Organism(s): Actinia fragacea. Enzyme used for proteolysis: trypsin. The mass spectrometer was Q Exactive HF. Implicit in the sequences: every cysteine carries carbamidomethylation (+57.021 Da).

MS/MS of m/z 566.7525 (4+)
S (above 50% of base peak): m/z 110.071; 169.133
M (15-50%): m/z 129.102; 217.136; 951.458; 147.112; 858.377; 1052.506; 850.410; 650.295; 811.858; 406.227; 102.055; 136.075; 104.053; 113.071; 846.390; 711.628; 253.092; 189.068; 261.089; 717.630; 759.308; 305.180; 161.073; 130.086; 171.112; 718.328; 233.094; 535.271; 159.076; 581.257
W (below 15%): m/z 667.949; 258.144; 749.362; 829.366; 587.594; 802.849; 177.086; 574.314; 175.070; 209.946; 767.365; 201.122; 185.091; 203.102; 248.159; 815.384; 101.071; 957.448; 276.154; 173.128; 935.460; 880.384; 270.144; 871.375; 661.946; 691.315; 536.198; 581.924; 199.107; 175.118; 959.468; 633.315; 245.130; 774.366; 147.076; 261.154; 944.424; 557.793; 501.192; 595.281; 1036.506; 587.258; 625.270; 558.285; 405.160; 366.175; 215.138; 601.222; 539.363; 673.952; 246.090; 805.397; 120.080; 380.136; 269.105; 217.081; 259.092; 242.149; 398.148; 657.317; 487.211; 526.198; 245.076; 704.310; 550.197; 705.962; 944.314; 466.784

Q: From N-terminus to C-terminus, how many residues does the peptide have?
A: Peptide length = 21 residues.

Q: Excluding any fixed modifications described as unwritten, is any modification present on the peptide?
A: None.

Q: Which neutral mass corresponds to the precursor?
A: 2262.981 Da, where the mass equals 4 times (m/z − 1.00728).

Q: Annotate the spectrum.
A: 102.06 is E immonium | 104.05 is M immonium | 110.07 is H immonium | 129.10 is y1-H2O+ | 130.09 is y1-NH3+ | 147.11 is y1+ | 217.14 is a2+ | 245.13 is b2+ | 248.16 is y2+ | 305.18 is y3+ | 380.14 is int(EMH-H2O) | 398.15 is int(EMH) | 406.23 is y4+ | 535.27 is y5+ | 587.26 is y17+++ | 587.59 is y17+++ iso1 | 595.28 is y11++ | 650.30 is y6+ | 673.95 is y19+++ | 717.63 is y20+++ | 749.36 is y7+ | 802.85 is y16-H2O++ | 811.86 is y16++ | 850.41 is y8+ | 871.38 is y17-H2O++ | 880.38 is y17++ | 951.46 is y9+ | 1052.51 is y10+

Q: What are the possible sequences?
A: LMEMHGDSSSHTTTVDETGTK
Confidence: almost certain
Competing matches: nothing close

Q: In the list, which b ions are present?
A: b2.

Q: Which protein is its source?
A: Small ribosomal subunit protein eS1 (LOC116287354, A0A6P8H362, Actinia tenebrosa), residues 227 to 247.

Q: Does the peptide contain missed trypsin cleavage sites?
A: Missed cleavages: none.